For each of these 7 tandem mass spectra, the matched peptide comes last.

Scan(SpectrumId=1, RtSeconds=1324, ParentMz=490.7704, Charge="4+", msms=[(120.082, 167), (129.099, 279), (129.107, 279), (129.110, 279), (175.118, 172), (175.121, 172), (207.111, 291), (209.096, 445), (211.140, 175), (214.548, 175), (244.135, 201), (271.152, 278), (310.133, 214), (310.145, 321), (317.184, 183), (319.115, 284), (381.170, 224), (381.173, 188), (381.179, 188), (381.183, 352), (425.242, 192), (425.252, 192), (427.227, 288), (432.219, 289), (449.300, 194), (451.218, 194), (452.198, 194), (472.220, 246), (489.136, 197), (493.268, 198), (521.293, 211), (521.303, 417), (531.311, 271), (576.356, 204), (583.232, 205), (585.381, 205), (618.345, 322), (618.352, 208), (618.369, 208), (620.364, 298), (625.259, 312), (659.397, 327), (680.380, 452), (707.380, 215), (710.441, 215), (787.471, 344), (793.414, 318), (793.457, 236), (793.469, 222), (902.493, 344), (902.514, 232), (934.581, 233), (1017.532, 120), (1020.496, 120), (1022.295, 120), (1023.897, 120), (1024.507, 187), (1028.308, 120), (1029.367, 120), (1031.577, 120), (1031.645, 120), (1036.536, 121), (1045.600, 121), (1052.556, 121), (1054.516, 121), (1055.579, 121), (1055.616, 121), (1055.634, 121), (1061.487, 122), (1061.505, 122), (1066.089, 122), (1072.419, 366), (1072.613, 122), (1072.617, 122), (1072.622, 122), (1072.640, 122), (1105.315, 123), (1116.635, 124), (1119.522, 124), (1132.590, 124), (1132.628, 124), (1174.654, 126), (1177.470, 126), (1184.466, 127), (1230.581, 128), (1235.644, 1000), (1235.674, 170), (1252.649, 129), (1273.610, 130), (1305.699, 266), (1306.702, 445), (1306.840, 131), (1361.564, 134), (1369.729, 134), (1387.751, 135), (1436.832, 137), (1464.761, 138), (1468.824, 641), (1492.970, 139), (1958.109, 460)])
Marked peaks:
m/z 175.118: y_1
m/z 209.096: b_2-H2O
m/z 310.145: b_3-H2O
m/z 381.179: b_4-H2O
m/z 432.219: y_4
m/z 521.293: y_15+++
m/z 618.345: y_11++
m/z 707.380: b_8-H2O
m/z 787.471: y_7
m/z 902.514: y_8
m/z 1055.579: y_10-NH3
m/z 1072.613: y_10
m/z 1235.674: y_11
m/z 1306.702: y_12
Assignment: EPTAAAIAYGLDKKVGAER
Conf.: probable
Formula: C86H142N24O28; Protein: Heat shock cognate 71 kDa protein (HSPA8, P11142); Position in protein: 175-193; Measured neutral mass: 1959.052 Da; Stretches of unproven order: E1-A4, A5-I7, G10-L11, K13-V15, G16-E18

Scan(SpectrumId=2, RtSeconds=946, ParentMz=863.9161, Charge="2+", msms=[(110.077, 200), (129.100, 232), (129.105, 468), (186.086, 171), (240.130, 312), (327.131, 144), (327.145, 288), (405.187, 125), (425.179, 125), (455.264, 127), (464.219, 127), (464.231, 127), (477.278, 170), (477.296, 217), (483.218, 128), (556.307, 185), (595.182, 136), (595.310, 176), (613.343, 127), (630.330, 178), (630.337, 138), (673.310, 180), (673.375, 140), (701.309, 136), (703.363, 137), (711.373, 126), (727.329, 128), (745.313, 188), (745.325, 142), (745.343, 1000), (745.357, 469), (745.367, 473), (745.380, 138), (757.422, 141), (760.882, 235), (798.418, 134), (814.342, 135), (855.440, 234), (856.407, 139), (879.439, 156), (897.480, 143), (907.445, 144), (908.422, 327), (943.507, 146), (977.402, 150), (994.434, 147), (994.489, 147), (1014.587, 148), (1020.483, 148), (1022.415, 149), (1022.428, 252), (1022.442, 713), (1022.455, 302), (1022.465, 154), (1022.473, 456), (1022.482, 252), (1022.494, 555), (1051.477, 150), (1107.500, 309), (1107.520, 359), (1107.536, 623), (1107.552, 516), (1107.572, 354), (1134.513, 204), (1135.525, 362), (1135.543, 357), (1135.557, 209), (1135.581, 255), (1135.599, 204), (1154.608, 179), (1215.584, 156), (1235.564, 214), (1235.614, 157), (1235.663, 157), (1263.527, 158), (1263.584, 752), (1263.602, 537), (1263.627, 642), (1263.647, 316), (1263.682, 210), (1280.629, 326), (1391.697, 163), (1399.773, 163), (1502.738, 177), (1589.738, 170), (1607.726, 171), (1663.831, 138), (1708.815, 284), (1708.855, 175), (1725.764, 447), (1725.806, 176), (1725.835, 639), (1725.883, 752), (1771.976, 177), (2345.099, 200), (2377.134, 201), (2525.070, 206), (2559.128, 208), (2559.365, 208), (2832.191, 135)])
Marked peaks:
m/z 464.231: y_4
m/z 630.330: b_6
m/z 727.329: b_7-H2O
m/z 745.343: b_7
m/z 760.882: b_13++
m/z 908.422: b_8
m/z 1022.455: b_9
m/z 1107.552: a_10
m/z 1135.543: b_10
m/z 1235.614: a_11
m/z 1263.602: b_11
m/z 1391.697: b_12
m/z 1502.738: b_13-H2O
m/z 1589.738: b_14-H2O
Assignment: DGRTLSDYNIQKEST
Conf.: probable
Formula: C71H115N21O29; Measured neutral mass: 1725.818 Da; Stretches of unproven order: D1-S6, S14-T15

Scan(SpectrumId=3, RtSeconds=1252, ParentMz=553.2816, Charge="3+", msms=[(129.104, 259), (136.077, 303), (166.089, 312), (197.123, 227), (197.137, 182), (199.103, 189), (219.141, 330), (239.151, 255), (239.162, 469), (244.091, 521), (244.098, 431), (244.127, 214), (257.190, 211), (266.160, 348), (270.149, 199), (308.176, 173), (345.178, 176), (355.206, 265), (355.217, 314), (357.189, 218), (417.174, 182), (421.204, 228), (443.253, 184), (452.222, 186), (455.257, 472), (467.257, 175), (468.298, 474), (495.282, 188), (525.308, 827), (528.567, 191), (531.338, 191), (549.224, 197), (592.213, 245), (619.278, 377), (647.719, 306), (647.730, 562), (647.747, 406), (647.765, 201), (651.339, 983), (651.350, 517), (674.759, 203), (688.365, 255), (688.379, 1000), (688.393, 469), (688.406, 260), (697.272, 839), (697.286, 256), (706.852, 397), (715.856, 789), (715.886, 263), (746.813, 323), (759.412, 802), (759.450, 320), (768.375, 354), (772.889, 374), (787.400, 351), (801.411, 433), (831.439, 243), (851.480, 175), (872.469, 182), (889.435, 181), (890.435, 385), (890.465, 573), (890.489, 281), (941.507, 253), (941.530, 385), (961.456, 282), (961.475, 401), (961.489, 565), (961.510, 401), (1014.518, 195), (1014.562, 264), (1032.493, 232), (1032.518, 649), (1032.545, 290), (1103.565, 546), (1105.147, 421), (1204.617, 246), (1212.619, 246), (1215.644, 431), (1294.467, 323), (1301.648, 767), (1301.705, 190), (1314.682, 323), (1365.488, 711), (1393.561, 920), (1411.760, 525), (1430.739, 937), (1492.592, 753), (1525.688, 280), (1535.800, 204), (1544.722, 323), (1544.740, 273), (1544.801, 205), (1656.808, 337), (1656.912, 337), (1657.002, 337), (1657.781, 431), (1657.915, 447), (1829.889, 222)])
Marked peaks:
m/z 136.077: imm(Y)
m/z 244.127: internal-TAA
m/z 355.206: y_3
m/z 468.298: y_4
m/z 525.308: y_5
m/z 651.339: y_13++
m/z 688.379: y_6
m/z 706.852: y_14-H2O++
m/z 715.856: y_14++
m/z 759.412: y_7
m/z 768.375: b_8
m/z 772.889: y_15++
m/z 890.465: y_8
m/z 961.489: y_9
m/z 1032.518: y_10
m/z 1103.565: y_11
m/z 1204.617: y_12
m/z 1301.648: y_13
m/z 1544.740: y_15
Assignment: INEPTAAAMAYGLHKA
Conf.: secure
Formula: C73H116N20O22S; Protein: Heat shock 70 kDa protein 13 (HSPA13, P48723); Position in protein: 201-216; Measured neutral mass: 1656.823 Da; Stretches of unproven order: H14-A16

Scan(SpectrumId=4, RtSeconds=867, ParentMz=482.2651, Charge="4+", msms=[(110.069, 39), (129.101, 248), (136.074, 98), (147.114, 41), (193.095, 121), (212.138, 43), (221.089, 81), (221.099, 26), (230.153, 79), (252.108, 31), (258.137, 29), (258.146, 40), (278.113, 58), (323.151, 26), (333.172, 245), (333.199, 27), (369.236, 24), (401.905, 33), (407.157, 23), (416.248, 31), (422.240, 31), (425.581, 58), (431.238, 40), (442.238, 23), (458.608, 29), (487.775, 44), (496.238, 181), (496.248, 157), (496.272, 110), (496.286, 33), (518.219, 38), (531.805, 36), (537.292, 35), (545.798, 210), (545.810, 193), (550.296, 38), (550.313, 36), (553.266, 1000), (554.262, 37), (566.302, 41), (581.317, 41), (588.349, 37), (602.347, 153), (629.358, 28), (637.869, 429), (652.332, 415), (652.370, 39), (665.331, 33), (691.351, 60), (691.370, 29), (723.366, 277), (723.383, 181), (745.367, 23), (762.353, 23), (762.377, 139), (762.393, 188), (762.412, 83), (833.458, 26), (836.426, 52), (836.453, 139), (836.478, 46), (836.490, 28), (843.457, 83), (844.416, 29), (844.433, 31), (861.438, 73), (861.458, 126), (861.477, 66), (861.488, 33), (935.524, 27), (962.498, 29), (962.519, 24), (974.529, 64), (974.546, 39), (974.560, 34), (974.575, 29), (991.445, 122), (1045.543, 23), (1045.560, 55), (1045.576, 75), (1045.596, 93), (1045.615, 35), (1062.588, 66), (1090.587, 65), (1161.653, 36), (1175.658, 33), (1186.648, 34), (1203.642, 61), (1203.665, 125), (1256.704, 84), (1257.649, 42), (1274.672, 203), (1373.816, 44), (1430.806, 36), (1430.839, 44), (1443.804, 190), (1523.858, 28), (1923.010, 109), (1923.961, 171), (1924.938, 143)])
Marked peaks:
m/z 110.069: imm(H)
m/z 129.101: y_1-H2O
m/z 136.074: imm(Y)
m/z 147.114: y_1
m/z 212.138: b_2-H2O
m/z 230.153: b_2
m/z 252.108: internal-NH
m/z 258.146: y_2-H2O
m/z 278.113: internal-GYG
m/z 333.172: y_3
m/z 401.905: b_11+++
m/z 407.157: internal-GYGE
m/z 425.581: b_12+++
m/z 442.238: b_4
m/z 458.608: b_13+++
m/z 496.238: y_4
m/z 496.272: b_9++
m/z 537.292: b_10-NH3++
m/z 545.798: b_10++
m/z 553.266: y_5
m/z 566.302: y_16+++
m/z 602.347: b_11++
m/z 629.358: b_12-NH3++
m/z 637.869: b_12++
m/z 652.332: y_6
m/z 652.370: b_6-NH3
m/z 691.351: internal-PDKVNH
m/z 723.366: y_7
m/z 836.453: y_8
m/z 935.524: y_9
m/z 1090.587: b_10
m/z 1186.648: b_11-NH3
m/z 1203.665: b_11
m/z 1256.704: b_12-H2O
m/z 1257.649: y_12
m/z 1373.816: b_13
m/z 1430.806: b_14
Assignment: KTPDKVNHAVLAVGYGEK
Conf.: secure
Formula: C86H140N24O26; Protein: Pro-cathepsin H (CTSH, P09668); Position in protein: 274-291; Measured neutral mass: 1925.031 Da; Stretches of unproven order: K1-T2, P3-D4, K5-V6, N7-A9, G16-E17

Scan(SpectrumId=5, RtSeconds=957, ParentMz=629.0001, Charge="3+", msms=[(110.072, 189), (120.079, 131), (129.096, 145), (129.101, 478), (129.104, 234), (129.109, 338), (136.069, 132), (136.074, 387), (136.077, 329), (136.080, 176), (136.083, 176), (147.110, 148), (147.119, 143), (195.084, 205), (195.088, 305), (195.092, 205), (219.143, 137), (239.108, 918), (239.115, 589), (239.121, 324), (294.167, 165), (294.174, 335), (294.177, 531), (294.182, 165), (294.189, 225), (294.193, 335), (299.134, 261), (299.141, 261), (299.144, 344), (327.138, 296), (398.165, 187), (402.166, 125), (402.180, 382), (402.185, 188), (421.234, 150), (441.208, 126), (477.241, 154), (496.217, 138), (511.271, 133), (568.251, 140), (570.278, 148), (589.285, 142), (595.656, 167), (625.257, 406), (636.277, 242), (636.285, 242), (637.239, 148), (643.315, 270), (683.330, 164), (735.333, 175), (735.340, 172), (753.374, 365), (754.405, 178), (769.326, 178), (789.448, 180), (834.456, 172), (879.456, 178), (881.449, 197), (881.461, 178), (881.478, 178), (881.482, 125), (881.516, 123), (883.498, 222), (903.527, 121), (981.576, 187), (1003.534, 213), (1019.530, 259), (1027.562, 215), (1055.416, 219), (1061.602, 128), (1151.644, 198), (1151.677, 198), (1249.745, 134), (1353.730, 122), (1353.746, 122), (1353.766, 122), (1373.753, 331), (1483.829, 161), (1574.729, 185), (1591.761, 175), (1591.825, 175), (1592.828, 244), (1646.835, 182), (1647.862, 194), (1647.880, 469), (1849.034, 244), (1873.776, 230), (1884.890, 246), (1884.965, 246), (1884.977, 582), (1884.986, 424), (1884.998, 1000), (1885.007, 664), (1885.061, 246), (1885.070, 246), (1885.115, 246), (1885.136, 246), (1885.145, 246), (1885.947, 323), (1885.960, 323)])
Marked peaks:
m/z 110.072: imm(H)
m/z 120.079: imm(F)
m/z 129.104: y_1-H2O
m/z 136.077: imm(Y)
m/z 147.110: y_1
m/z 239.115: b_2
m/z 294.182: y_2
m/z 402.180: b_3
m/z 636.277: b_5
m/z 735.340: b_6
m/z 753.374: y_6
m/z 881.478: y_7
m/z 1061.602: y_9-H2O
m/z 1483.829: y_13
m/z 1591.825: b_14
m/z 1592.828: b_14 isotope
m/z 1884.998: prec
Assignment: THYYAVAVVKKDTDFK
Conf.: probable
Formula: C88H133N21O25; Protein: Serotransferrin (TF, Q29443); Position in protein: 111-126; Measured neutral mass: 1883.978 Da; Stretches of unproven order: T1-H2, Y4-A5, A7-V9, K11-D14

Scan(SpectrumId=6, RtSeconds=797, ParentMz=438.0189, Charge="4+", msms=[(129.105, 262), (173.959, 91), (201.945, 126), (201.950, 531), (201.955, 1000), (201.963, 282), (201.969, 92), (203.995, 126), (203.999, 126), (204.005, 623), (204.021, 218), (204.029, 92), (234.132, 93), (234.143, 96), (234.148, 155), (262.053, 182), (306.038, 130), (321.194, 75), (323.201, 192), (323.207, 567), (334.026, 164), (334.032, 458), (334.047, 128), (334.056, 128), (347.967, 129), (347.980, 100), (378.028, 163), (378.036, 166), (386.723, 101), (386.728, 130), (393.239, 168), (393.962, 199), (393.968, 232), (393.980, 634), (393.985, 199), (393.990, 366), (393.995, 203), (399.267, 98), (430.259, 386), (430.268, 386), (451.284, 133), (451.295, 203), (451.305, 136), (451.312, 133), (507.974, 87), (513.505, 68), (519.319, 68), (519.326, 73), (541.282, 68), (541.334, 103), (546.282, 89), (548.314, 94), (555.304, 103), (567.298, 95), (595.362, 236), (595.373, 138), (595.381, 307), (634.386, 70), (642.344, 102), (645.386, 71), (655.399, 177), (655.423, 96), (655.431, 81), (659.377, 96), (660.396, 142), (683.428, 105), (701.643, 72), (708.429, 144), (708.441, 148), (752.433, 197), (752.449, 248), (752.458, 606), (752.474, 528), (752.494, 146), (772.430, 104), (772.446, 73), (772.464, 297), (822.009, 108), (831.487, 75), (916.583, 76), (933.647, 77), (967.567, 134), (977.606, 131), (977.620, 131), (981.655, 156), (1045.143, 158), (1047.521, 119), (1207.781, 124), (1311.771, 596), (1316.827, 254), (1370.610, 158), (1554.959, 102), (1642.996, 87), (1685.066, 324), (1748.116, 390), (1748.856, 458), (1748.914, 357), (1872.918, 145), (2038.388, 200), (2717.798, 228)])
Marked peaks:
m/z 234.143: y_2
m/z 386.728: b_6++
m/z 430.268: y_4
m/z 507.974: y_13+++
m/z 541.334: y_5-NH3
m/z 595.373: b_5-CH4SO
m/z 642.344: b_5-NH3
m/z 655.423: y_6
m/z 659.377: b_5
m/z 660.396: b_11++
m/z 683.428: y_12++
m/z 752.458: y_13-H2O++
m/z 752.474: y_7
m/z 772.446: b_6
m/z 977.620: y_9
Assignment: NLRM[+15.9949]KLPKPPKPVSK
Conf.: probable
Formula: C79H141N23O19S; Protein: HLA class II histocompatibility antigen gamma chain (CD74, P04233); Position in protein: 92-106; Measured neutral mass: 1748.046 Da; Stretches of unproven order: N1-L2, M4-K5, P7-K8, P10-K11, P12-V13, S14-K15

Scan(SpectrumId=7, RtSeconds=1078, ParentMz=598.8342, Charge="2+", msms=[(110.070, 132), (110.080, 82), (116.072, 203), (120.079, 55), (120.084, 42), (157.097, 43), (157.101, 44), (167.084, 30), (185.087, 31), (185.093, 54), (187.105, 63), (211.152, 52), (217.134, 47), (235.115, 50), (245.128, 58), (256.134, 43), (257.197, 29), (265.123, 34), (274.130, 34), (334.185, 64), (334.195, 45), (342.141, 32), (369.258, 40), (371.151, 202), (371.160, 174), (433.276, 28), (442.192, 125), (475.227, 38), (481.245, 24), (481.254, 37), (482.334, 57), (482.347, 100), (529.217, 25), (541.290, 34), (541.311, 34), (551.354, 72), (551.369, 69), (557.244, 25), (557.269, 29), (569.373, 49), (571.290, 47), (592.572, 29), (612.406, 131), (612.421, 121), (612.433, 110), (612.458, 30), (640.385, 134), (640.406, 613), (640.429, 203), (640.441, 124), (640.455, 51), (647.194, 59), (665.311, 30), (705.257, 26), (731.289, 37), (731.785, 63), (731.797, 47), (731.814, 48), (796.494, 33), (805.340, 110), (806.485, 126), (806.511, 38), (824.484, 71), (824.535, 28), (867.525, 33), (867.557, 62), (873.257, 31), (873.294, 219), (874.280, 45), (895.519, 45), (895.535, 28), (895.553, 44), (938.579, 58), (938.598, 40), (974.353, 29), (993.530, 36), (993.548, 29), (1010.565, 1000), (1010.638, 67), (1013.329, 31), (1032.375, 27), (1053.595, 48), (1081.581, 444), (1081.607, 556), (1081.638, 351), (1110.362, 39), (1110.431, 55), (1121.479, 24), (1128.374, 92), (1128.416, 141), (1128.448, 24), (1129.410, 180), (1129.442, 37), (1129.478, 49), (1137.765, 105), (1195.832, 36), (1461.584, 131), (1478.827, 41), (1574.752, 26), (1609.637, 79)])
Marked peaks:
m/z 116.072: y_1
m/z 187.105: y_2
m/z 369.258: b_3
m/z 442.192: y_5-H2O
m/z 482.347: b_4
m/z 541.311: b_11++
m/z 551.369: b_5-H2O
m/z 569.373: b_5
m/z 612.421: a_6
m/z 640.406: b_6
m/z 806.485: b_8-H2O
m/z 824.484: b_8
m/z 895.535: b_9
m/z 993.530: b_10-NH3
m/z 1010.565: b_10
m/z 1081.607: b_11
Assignment: RVIISAPSADAP
Conf.: secure
Formula: C52H89N15O17; Protein: Glyceraldehyde-3-phosphate dehydrogenase (GAPDH, P04406); Position in protein: 118-129; Measured neutral mass: 1195.654 Da; Stretches of unproven order: R1-I3, P7-S8

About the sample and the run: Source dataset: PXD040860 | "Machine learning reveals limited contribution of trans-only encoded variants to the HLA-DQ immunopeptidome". The sample under study is from Homo sapiens. The peptides under study were measured in the absence of a protease digestion step. The data come from TripleTOF 5600.